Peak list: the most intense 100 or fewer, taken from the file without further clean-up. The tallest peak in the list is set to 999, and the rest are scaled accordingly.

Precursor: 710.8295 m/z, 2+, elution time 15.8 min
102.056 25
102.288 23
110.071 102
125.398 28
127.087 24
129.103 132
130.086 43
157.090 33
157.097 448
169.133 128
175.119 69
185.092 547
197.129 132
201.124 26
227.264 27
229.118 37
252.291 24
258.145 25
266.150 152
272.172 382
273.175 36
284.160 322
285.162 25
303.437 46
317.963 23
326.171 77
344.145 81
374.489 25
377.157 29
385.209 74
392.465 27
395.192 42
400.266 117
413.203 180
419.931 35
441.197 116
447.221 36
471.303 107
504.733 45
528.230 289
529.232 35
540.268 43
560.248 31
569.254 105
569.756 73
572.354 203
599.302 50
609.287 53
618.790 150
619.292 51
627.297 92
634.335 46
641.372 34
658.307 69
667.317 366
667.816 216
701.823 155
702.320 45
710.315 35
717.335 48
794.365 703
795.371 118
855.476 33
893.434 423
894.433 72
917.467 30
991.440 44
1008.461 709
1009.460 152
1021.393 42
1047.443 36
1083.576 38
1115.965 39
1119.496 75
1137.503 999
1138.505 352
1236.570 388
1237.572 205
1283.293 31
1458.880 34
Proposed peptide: SPVEDVC[+119.0041]TAKPR (confidence 90%)
PTMs: cysteinylation on C7
Molecular formula: C57H97N17O21S2
Theoretical neutral mass: 1419.6486 Da
Matched intensity: 90%
Bonds covered: 11 of 11
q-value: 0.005
Protein match: Antithrombin-III (SERPINC1, P41361)
Residues: 35-46
Measured neutral mass: 1419.644 Da
Stretches of unproven order: none
Identified fragments:
102.056	immonium E
157.097	a2
169.133	int. PV-CO
175.119	y1
185.092	b2
197.129	int. PV
201.124	int. VE-CO
229.118	int. VE
266.150	b3-H2O
272.172	y2
273.175	y2 iso1
284.160	b3
285.162	b3 iso1
326.171	int. PVE
344.145	int. VED
385.209	a4
395.192	b4-H2O
400.266	y3
413.203	b4
441.197	int. PVED
447.221	y7^2
471.303	y4
504.733	y8^2
528.230	b5
529.232	b5 iso1
540.268	int. PVEDV
560.248	y9-H2O^2
569.254	y9^2
569.756	y9^2 iso1
572.354	y5
599.302	a6
609.287	b6-H2O
618.790	y10^2
619.292	y10^2 iso1
627.297	b6
658.307	y11-H2O^2
667.317	y11^2
667.816	y11^2 iso1
701.823	precursor-H2O^2
702.320	precursor-H2O^2 iso1
794.365	y6
795.371	y6 iso1
893.434	y7
894.433	y7 iso1
991.440	y8-NH3
1008.461	y8
1009.460	y8 iso1
1021.393	b9
1119.496	y9-H2O
1137.503	y9
1138.505	y9 iso1
1236.570	y10
1237.572	y10 iso1

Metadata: The study covers Homo sapiens and Mycobacterium tuberculosis H37Rv. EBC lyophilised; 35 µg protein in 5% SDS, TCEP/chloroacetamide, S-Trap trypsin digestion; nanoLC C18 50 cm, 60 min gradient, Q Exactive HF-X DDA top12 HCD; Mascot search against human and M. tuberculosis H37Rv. The sample: material: exhaled breath condensate; extract: total protein, trypsin digest. The proteins were cleaved with trypsin. Acquisition instrument: Q Exactive HF-X.